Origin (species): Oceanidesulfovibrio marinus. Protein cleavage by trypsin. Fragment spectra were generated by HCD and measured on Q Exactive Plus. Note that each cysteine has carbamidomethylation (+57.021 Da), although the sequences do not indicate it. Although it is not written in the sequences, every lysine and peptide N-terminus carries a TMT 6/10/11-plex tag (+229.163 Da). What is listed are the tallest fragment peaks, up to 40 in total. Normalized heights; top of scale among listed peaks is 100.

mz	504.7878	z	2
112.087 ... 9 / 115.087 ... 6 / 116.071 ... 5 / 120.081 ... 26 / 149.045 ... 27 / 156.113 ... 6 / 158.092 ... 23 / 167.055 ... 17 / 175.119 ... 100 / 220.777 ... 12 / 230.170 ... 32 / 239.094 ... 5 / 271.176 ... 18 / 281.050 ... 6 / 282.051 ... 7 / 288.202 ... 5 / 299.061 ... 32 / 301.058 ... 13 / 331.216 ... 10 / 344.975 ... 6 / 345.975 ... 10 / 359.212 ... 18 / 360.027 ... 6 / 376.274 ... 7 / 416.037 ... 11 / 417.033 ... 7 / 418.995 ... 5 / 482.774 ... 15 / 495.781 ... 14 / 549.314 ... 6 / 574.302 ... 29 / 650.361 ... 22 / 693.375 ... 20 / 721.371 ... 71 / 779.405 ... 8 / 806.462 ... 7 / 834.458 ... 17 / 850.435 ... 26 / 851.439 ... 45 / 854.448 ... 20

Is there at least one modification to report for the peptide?
None to report.

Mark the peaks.
175.12: y1 +R, 288.20: y2 +L, 549.31: y5 +GGF, 650.36: y6 +T, 359.21: b1 +E, 574.30: b4 +TGG, 721.37: b5 +F, 834.46: b6 +L, 158.09: y1-NH3, 271.18: y2-NH3, 331.22: a1, 693.38: a5, 806.46: a6, 495.78: p-H2O++, 112.09: imm(R-NH3), 120.08: imm(F), 230.17: cleaved tag

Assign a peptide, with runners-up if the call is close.
1. ETGGFLR, probability 95%